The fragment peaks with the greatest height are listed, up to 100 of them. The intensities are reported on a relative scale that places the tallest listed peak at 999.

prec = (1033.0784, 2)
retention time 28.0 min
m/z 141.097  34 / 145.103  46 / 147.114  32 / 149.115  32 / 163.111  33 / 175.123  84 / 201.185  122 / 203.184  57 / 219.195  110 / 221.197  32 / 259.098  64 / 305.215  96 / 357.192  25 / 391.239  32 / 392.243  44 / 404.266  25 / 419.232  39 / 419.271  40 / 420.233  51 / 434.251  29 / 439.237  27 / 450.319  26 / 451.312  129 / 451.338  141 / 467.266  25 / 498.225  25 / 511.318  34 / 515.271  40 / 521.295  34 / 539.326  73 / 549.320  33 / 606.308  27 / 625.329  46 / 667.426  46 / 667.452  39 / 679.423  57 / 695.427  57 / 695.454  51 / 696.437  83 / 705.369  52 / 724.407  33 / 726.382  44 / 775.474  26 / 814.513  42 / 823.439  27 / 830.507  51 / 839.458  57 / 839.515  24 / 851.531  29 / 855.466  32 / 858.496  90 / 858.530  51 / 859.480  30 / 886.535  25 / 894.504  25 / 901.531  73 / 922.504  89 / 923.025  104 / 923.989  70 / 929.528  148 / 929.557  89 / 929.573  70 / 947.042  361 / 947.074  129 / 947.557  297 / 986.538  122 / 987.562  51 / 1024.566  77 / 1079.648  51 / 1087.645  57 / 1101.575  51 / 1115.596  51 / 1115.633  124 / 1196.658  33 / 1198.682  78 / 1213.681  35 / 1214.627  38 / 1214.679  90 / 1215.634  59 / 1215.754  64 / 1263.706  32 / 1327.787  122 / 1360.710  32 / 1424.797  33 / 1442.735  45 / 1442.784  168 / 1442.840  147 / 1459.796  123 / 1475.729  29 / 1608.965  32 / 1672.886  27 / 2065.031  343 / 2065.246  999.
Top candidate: [iTRAQ8plex]-NK[iTRAQ8plex]IDFLSLSYTR, 0.90
Error: -19.7 ppm
Share of listed intensity explained: 12%
Cleavages seen: 8 of 11
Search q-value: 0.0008
Measured neutral mass: 2064.142 Da
Residues the ladder does not order: S7-S9, Y10-T11
Fragment annotation: y1 at 175.123, y3 at 439.237, y6 at 726.382, y7 at 839.458, y7^2+ at 420.233, y8 at 986.538, y9 at 1101.575, y10 at 1214.627, b1 at 419.271, b2 at 851.531, b4 at 1079.648, y10-H2O at 1196.658, b9-H2O at 1608.965, b10-H2O^2+ at 886.535, precursor-NH3^2+ at 1024.566, cleaved tag at 305.215

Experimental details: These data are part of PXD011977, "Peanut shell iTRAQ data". The sample material stems from Arachis hypogaea. Conditions of this sample: run type: fraction series; material: shell; extract: high-pH reversed-phase peptide fraction; itraq channels: mixed treatment conditions. Digestion was done with trypsin. The data come from TripleTOF 5600.